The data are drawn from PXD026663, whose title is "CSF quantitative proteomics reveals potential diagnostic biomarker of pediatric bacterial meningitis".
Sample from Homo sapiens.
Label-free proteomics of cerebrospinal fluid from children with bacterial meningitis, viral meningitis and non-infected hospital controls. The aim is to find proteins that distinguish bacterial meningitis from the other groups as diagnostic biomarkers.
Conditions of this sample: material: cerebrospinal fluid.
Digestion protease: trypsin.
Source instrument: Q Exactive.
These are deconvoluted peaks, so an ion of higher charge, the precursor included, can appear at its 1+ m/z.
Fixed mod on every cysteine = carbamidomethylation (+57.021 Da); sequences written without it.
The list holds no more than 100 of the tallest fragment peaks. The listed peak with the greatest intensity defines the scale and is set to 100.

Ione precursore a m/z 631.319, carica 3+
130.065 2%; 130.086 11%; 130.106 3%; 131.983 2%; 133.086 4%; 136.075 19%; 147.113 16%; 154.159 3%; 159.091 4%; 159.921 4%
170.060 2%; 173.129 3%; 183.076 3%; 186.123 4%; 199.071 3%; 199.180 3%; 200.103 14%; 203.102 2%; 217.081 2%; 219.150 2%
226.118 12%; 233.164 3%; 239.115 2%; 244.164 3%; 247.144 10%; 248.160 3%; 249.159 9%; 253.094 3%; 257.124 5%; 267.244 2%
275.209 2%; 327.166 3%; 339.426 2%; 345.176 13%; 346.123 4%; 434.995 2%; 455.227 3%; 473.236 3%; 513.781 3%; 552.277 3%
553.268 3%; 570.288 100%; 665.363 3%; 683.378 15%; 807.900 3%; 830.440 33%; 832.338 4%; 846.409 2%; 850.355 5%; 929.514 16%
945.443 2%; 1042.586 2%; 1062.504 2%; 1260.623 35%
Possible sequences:
1. AQGFTEDTIVFLPQTD[-18.0106]K 80%
2. AQGFTEDTIVFLPQT[-18.0106]DK 10%
Species: Homo sapiens; Measured neutral mass: 1890.935 Da
Assignments under the best match: y1 +K at 147.113; y3 +TD[-18.0106] at 345.176; y4 +Q at 473.236; y5 +P at 570.288; y6 +L at 683.378; y7 +F at 830.440; y8 +V at 929.514; y9 +I at 1042.586; b2 +AQ at 200.103; b3 +G at 257.124; b8 at 850.355; b10 +IV at 1062.504; y1-NH3 at 130.086; y2-H2O at 226.118; y3-H2O at 327.166; y4-H2O at 455.227; y5-H2O at 552.277; y6-H2O at 665.363; b2-NH3 at 183.076; b3-H2O at 239.115; b8-H2O at 832.338; internal TD[-18.0106] at 199.071; internal DT at 217.081; internal VF-CO at 219.150; internal VF at 247.144; internal TED at 346.123